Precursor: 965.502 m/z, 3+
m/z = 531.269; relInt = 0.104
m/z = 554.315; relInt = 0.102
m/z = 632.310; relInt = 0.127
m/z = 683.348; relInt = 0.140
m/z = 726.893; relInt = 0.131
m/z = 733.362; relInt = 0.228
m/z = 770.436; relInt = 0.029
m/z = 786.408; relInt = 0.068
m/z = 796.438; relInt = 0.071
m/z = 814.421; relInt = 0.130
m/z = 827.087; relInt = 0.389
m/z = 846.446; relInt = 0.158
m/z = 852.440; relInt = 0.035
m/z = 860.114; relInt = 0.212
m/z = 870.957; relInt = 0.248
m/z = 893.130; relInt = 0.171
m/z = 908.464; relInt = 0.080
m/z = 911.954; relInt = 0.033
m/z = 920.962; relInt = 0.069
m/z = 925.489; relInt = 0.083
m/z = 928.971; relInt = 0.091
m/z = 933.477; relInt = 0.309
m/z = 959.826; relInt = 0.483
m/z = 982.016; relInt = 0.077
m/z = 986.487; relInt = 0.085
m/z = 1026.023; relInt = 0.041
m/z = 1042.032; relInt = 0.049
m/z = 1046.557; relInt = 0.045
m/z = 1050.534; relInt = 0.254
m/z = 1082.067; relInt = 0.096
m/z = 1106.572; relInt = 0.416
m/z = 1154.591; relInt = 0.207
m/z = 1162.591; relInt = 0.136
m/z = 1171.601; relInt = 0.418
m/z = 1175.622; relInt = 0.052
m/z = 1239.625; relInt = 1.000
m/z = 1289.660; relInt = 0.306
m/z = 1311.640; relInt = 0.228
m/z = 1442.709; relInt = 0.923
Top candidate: AFVVHELKDDLGKGGH[+15.9949]ELSLTTGNAGGR
Confidence in the match: leaning
Measured neutral mass: 2893.484 Da
Fragment annotation: 531.269 [y6]; 554.315 [b5]; 632.310 [y7]; 683.348 [b6]; 726.893 [b13²⁺]; 733.362 [y8]; 796.438 [b7]; 814.421 [y17²⁺]; 846.446 [y9]; 870.957 [y18²⁺]; 933.477 [y10]; 959.826 [precursor-NH3³⁺]; 1046.557 [y11]; 1106.572 [y22²⁺]; 1154.591 [b10]; 1162.591 [y23-NH3²⁺]; 1175.622 [y12]; 1239.625 [y24²⁺]; 1311.640 [y13-NH3]; 1442.709 [y15]

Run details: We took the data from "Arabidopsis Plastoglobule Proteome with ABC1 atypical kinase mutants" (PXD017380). The analysed material came from Arabidopsis thaliana. Sample conditions: strain: Col-0; time: 2.5 weeks growth; medium: soil, 16 hour photoperiod. The digestion used trypsin. Instrument used: Q Exactive.